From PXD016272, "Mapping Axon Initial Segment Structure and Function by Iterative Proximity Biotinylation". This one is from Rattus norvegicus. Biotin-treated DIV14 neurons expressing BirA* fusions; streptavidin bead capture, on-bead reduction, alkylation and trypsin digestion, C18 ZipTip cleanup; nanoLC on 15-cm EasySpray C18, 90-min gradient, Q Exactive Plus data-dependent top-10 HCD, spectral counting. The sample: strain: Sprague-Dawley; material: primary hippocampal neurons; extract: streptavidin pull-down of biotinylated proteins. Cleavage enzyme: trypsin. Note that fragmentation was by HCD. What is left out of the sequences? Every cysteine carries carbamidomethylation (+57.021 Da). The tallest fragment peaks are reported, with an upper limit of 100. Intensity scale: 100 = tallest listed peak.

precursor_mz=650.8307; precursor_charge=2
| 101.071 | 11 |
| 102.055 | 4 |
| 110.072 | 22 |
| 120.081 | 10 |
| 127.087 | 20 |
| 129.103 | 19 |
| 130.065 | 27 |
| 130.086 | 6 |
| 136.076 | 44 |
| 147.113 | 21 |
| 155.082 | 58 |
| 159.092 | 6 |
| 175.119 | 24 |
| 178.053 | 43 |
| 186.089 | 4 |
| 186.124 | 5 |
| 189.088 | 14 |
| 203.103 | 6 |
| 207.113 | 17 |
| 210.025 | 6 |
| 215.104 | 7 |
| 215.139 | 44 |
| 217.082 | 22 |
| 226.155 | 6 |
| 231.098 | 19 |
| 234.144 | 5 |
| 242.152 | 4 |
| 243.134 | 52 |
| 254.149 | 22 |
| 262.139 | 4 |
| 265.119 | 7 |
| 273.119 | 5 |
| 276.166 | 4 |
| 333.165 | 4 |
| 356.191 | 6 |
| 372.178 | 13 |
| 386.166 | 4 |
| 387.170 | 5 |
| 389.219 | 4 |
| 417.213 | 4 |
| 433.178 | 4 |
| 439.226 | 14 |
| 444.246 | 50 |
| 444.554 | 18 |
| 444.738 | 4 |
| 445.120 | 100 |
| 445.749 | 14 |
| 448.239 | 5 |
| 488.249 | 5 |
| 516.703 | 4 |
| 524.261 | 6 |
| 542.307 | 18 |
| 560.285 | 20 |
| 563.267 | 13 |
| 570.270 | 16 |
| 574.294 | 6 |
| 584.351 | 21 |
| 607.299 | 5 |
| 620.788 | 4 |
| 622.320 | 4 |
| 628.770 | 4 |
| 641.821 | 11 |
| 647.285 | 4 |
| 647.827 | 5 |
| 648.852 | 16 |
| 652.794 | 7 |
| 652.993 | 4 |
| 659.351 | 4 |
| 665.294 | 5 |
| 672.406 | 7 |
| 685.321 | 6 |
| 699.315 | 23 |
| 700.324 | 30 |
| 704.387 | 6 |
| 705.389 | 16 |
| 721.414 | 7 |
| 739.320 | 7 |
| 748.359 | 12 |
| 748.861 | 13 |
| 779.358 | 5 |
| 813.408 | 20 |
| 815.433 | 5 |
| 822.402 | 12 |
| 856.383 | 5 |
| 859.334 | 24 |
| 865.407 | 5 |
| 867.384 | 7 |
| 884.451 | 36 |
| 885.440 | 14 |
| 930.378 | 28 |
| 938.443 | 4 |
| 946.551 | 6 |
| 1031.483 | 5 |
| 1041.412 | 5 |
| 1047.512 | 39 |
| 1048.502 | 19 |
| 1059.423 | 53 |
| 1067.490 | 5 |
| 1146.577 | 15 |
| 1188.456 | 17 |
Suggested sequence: GPVYALHDVSDK 0.99
PTMs: none
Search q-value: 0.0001
From protein: Netrin receptor UNC5C (Unc5c, Q761X5)
Species: Rattus norvegicus
Order taken from the database: V9-S10
Matched peaks: 155.08 is b2, 136.08 is imm Y, 1047.51 is y9, 884.45 is y8, 700.32 is y6, 110.07 is imm H, 254.15 is b3, 147.11 is y1, 813.41 is y7, 127.09 is a2, 129.10 is y1-H2O, 1146.58 is y10, 563.27 is y5, 641.82 is p-H2O++, 524.26 is y9++, 130.09 is y1-NH3, 226.16 is a3, 448.24 is y4, 488.25 is b5, 622.32 is y11++, 417.21 is b4, 389.22 is a4, 262.14 is y2